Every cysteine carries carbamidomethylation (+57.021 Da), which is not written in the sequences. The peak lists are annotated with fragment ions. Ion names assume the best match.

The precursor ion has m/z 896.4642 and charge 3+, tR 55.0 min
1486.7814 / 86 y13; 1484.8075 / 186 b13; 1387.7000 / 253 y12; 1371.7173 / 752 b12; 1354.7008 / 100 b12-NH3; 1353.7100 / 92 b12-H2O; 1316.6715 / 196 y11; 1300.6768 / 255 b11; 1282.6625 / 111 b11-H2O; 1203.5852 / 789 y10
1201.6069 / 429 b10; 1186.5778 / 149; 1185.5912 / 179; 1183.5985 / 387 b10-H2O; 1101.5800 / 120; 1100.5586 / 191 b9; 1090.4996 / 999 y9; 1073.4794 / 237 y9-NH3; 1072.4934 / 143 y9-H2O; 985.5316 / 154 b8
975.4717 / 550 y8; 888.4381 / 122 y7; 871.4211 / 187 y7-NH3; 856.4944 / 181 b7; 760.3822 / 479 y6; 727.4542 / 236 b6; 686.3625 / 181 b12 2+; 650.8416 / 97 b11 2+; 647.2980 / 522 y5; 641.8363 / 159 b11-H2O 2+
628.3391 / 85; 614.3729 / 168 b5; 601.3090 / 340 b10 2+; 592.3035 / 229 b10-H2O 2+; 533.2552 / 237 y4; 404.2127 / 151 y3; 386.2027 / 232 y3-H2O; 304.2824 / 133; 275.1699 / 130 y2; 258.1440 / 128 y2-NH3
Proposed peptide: KLMQLLEEDTVAILDSQLNEEQK (99%)
Error: -1.0 ppm; Bond coverage: 17 of 22; Protein: Nucleoside-triphosphatase 2 (NTP1, Q27895); Protein positions: 151-173; Taxon: Toxoplasma gondii; Order taken from the database: K1-L5, Q22-K23

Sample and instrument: Origin (species): Toxoplasma gondii GT1. Experimental condition: material: tachyzoites. The protein sample was treated with trypsin for digestion. Spectra from Q Exactive.